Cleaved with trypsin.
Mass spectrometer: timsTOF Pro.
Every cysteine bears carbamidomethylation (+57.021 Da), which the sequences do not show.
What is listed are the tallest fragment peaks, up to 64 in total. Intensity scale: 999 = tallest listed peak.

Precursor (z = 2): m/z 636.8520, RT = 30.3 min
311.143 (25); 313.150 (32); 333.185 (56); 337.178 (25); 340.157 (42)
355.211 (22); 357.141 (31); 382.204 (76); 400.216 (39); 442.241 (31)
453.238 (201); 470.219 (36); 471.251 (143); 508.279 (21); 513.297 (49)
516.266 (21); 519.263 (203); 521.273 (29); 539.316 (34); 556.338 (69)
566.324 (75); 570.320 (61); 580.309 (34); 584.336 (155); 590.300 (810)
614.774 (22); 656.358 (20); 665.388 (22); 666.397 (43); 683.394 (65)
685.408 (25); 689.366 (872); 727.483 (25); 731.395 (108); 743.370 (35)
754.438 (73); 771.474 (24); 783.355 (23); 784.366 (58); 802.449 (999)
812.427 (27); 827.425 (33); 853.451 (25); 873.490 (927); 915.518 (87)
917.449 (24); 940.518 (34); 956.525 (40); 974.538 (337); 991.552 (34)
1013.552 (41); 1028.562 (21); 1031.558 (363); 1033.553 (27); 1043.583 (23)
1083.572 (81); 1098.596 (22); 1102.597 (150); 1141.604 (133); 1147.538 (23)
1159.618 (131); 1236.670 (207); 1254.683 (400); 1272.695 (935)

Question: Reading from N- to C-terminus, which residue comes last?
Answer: R, arginine.

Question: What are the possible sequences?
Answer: LGAGTALVAWGTR
Match probability: 0.99

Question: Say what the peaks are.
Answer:
333.185	y3
382.204	b5-H2O
400.216	b5
453.238	b6-H2O
471.251	b6
519.263	y4
556.338	a7
566.324	b7-H2O
580.309	y12^2
584.336	b7
590.300	y5
665.388	b8-H2O
683.394	b8
689.366	y6
754.438	b9
802.449	y7
873.490	y8
940.518	b10
956.525	y9-H2O
974.538	y9
1013.552	y10-H2O
1031.558	y10
1098.596	b12
1102.597	y11
1141.604	y12-H2O
1159.618	y12
1272.695	p

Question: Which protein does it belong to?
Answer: N-acetyltransferase domain-containing protein (PDIGIT_LOCUS15266, A0A9W4XSK8), residues 223 to 235.

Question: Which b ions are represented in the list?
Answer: b5, b6, b7, b8, b9, b10 and b12.